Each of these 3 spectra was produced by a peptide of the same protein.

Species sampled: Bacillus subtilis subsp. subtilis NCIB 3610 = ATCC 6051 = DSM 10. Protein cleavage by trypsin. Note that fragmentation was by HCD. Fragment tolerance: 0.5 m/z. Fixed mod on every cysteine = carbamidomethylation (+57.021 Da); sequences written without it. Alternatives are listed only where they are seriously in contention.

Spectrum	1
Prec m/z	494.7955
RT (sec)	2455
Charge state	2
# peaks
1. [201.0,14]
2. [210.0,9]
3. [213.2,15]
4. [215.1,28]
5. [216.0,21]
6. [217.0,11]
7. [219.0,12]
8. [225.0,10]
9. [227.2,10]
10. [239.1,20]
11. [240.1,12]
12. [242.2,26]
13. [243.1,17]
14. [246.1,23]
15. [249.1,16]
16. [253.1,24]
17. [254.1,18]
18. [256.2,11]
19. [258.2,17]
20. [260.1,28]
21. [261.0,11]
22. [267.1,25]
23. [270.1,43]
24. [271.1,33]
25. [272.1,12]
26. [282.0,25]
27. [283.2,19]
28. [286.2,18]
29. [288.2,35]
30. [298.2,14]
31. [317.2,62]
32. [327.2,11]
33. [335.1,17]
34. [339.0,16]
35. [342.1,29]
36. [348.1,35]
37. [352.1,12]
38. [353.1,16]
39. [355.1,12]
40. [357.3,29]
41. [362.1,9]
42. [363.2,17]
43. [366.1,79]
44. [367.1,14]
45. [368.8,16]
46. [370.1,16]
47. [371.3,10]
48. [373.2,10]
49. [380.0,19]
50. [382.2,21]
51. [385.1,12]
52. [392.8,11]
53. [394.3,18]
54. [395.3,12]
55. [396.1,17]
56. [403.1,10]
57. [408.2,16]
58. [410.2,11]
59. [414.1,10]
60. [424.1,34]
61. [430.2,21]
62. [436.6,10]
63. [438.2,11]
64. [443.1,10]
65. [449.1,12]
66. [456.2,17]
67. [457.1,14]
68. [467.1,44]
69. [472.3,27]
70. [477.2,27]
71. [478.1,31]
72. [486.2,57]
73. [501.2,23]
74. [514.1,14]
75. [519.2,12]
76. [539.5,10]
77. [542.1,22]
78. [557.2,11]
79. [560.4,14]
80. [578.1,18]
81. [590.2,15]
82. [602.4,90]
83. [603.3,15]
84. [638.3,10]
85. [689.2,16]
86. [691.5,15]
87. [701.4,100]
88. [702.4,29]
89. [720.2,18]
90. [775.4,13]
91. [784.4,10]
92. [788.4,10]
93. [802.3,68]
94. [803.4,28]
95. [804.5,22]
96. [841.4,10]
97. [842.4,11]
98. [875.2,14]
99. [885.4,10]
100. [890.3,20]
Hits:
* WTVTAIAVK [0.99]
Ions assigned: y2 246.1 | a2 260.1 | b2-18 270.1 | b2 288.2 | y3 317.2 | y4 430.2 | p-18^2 486.2 | y6 602.4 | y6+i 603.3 | y7 701.4 | y7+i 702.4 | y8 802.3 | y8+i 803.4 | b8 842.4

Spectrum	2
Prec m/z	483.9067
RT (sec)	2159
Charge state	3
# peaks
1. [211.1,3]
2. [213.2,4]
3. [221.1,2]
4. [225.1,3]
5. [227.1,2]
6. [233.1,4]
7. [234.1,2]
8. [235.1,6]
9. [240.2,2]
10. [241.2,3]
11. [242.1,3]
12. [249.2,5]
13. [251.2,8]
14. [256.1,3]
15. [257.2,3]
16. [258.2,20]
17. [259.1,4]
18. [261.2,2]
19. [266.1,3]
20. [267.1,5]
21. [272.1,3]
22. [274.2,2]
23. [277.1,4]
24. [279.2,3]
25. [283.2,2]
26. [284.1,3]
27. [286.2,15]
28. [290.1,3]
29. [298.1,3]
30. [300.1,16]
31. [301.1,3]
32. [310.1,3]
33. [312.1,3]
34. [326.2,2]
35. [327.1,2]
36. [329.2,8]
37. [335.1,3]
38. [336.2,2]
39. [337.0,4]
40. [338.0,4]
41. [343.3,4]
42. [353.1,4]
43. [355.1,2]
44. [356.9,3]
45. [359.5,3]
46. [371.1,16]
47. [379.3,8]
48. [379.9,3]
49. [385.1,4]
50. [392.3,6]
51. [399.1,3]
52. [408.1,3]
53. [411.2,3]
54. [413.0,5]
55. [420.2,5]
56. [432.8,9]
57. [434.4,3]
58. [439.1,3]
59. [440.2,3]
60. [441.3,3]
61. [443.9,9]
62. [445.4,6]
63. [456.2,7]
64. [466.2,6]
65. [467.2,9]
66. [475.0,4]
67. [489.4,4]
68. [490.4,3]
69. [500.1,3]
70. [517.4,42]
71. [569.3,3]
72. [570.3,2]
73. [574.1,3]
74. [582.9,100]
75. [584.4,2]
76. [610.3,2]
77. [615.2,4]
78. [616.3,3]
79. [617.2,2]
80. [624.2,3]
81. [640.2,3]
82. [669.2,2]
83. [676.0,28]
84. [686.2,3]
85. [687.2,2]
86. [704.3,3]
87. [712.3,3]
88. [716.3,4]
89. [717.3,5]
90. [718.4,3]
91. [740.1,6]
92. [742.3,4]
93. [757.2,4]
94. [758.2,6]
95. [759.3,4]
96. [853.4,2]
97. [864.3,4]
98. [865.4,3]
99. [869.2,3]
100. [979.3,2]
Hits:
* VWMFEANSRPGR [0.99]
Ions assigned: a2 258.2 | b2 286.2 | y3 329.2 | y7^2 379.3 | y8^2 443.9 | y4-18 467.2 | y9^2 517.4 | y10^2 582.9 | y11^2 676.0

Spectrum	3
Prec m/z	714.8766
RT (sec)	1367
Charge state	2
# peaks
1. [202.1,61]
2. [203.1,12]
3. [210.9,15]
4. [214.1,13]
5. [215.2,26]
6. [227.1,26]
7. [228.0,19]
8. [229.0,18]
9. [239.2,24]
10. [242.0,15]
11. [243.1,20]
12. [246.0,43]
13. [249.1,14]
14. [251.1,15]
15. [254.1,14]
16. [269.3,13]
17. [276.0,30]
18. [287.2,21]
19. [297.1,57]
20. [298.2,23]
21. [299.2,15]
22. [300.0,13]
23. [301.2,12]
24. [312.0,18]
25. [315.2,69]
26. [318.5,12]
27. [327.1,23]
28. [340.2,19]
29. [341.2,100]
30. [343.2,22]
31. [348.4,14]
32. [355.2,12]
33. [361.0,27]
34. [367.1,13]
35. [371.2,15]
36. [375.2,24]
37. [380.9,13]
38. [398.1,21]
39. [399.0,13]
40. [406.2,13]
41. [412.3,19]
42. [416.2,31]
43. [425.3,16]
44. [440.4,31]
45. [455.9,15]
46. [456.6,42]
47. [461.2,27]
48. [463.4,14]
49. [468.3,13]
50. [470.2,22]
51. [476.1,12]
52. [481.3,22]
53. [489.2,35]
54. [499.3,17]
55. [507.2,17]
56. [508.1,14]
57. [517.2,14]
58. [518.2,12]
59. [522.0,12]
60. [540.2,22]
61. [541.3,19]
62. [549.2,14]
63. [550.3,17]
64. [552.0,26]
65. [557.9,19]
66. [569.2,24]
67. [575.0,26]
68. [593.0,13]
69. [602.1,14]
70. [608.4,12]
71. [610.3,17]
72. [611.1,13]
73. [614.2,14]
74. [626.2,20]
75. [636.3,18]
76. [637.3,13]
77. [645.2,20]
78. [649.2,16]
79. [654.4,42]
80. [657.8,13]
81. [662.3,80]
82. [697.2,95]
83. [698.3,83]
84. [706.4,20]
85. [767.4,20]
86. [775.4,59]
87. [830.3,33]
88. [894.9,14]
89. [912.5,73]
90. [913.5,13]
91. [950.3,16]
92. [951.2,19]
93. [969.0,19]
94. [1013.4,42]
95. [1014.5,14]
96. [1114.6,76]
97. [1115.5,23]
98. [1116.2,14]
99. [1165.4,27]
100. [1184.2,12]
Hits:
* NSITTHLSNGGTVK [0.99]
Ions assigned: b2 202.1 | y2 246.0 | a3 287.2 | b3-18 297.1 | b3 315.2 | b4-18 398.1 | b4 416.2 | y9^2 456.6 | y5 461.2 | y10^2 507.2 | b5 517.2 | y11^2 557.9 | b6-18 636.3 | b6 654.4 | y13^2 657.8 | y7 662.3 | b7 767.4 | y8 775.4 | y9 912.5 | y9+i 913.5 | y10 1013.4 | y10+i 1014.5 | y11 1114.6 | y11+i 1115.5

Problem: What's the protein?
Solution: Endospore coat-associated protein YheD (yheD, O07545).

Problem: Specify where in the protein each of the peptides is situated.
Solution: WTVTAIAVK (323-331), NSITTHLSNGGTVK (336-349), VWMFEANSRPGR (402-413).

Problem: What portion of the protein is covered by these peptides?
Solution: 8% (35 of 453 residues).